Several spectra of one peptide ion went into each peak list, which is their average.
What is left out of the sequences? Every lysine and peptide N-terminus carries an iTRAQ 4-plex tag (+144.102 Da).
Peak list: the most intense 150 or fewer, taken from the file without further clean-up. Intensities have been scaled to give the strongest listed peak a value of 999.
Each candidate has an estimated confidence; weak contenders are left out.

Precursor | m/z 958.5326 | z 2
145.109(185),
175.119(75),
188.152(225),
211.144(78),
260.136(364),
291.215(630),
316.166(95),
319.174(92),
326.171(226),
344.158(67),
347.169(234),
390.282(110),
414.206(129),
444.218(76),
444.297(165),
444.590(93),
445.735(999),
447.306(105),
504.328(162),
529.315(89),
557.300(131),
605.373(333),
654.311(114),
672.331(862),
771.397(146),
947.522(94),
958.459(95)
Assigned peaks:
| m/z | ion |
|---|---|
| 672.331 | b5 |
| 291.215 | y1 |
| 260.136 | b1 |
| 605.373 | y5 |
| 347.169 | b2 |
| 326.171 | int. PLD |
| 145.109 | whole tag |
| 504.328 | y4 |
| 771.397 | b6 |
| 557.300 | b4 |
| 654.311 | b5-H2O |
| 390.282 | y2 |
| 447.306 | y3 |
| 947.522 | y8 |
| 319.174 | a2 |
| 529.315 | a4 |
| 211.144 | int. PL |
| 444.218 | b3 |
Proposed peptides: {"DSPLDVVVINDTGGVK": "very likely"}
PTMs: only the fixed ones; Matched intensity: 67%; Protein: Glyceraldehyde-3-phosphate dehydrogenase GAPA2, chloroplastic (GAPA2, Q9LPW0); Position in protein: 88-103; Protein's organism: Arabidopsis thaliana; Order not fixed by the main ion series: I9-D11

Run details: The sample was obtained from Arabidopsis thaliana. Acquired with HCD fragmentation.